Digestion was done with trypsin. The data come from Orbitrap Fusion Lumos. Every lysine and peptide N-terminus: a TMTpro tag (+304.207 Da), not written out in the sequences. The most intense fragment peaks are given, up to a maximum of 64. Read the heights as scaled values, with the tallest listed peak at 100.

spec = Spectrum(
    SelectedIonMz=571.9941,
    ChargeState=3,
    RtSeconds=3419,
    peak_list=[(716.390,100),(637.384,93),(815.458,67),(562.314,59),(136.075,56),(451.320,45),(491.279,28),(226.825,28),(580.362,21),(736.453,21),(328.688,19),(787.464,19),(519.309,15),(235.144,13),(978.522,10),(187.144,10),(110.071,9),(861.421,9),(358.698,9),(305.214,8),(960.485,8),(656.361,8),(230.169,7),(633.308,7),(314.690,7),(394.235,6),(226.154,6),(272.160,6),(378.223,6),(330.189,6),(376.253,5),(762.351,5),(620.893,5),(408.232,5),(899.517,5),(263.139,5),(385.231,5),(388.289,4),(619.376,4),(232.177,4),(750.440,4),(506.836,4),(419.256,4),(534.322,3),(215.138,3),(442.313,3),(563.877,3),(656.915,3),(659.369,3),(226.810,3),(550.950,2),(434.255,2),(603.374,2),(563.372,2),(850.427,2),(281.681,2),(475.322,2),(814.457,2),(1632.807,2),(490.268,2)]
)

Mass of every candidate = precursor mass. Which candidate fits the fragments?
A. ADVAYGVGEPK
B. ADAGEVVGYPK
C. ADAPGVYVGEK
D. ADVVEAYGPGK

Candidate C: ADAPGVYVGEK. Looking at matched b and y ions, we get 3 for A, 4 for B, 12 for C and 3 for D.

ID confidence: 99%
Peaks accounted for: imm. Y (136.08) | internal VY-CO (235.14) | internal VY (263.14) | y(2)-H2O++ (281.68) | cleaved tag (305.21) | b(1) (376.25) | y(1) (451.32) | b(2) (491.28) | a(3) (534.32) | b(3) (562.31) | y(2) (580.36) | y(3)-H2O (619.38) | y(3) (637.38) | b(4) (659.37) | b(5) (716.39) | y(4) (736.45) | a(6) (787.46) | b(6) (815.46) | y(5) (899.52) | b(7) (978.52)